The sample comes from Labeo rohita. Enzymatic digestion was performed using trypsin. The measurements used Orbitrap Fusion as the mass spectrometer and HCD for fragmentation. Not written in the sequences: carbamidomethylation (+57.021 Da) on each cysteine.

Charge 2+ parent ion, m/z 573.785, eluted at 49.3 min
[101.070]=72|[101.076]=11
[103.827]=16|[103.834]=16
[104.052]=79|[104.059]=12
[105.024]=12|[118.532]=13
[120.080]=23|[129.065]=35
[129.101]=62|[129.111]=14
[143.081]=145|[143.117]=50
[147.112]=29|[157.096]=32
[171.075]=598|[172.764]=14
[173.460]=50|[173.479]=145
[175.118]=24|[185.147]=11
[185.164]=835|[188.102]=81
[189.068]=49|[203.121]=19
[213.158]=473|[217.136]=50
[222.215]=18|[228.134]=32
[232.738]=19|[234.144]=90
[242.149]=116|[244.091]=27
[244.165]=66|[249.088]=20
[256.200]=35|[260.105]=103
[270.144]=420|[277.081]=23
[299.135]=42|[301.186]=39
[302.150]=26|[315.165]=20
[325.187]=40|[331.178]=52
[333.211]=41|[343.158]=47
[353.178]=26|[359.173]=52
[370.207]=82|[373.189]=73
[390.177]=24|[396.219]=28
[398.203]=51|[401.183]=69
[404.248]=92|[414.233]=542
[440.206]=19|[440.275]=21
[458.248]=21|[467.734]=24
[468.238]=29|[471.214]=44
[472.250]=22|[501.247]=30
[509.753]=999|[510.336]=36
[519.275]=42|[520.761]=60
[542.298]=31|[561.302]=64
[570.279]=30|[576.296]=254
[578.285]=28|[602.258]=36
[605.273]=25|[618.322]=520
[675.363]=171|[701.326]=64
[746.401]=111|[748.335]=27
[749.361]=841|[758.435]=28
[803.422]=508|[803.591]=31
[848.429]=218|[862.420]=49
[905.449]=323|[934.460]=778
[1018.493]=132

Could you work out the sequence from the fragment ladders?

The precursor sits at m/z 573.785 with charge 2+, so the neutral mass is 1145.555 Da.

For the y series, read from the C-terminus and start from water plus a proton (19.018):
y1 147.112: +128.094 = K
y2 244.165: +97.053 = P
y3 301.186: +57.021 = G
y4 414.233: +113.047 = P(+15.99)
y5 561.302: +147.069 = F
y6 618.322: +57.020 = G
y7 749.361: +131.039 = M
y8 848.429: +99.068 = V
y9 905.449: +57.020 = G
y10 1018.493: +113.044 = P(+15.99)
Subtracting the last y ion from MH+: 128.07 = possibly Q, or A + G

b ladder as read from the N-terminus, with a proton (1.007) as the base:
b? 129.065: +128.058 = possibly Q, or A + G
b? 299.135: +170.070 = unidentified residues
b? 398.203: +99.068 = V

Partial sequence: [128.058]P(+15.99)GVMGFP(+15.99)GPK.

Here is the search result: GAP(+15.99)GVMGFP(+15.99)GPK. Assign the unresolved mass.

GA accounts for the 128.058 gap (calc. 128.059).
Peptide mass: 1145.554 Da (calculated).

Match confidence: 90%
Annotation:
  101.07 a2
  104.05 immonium M
  120.08 immonium F
  129.07 b2
  129.10 y1-H2O
  147.11 y1
  244.17 y2
  270.14 int. P(+15.99)GV
  299.14 b4
  301.19 y3
  370.21 a5
  396.22 y4-H2O
  398.20 b5
  401.18 int. P(+15.99)GVM
  414.23 y4
  509.75 y10^2+
  561.30 y5
  605.27 int. P(+15.99)GVMGF
  618.32 y6
  749.36 y7
  848.43 y8
  905.45 y9
  1018.49 y10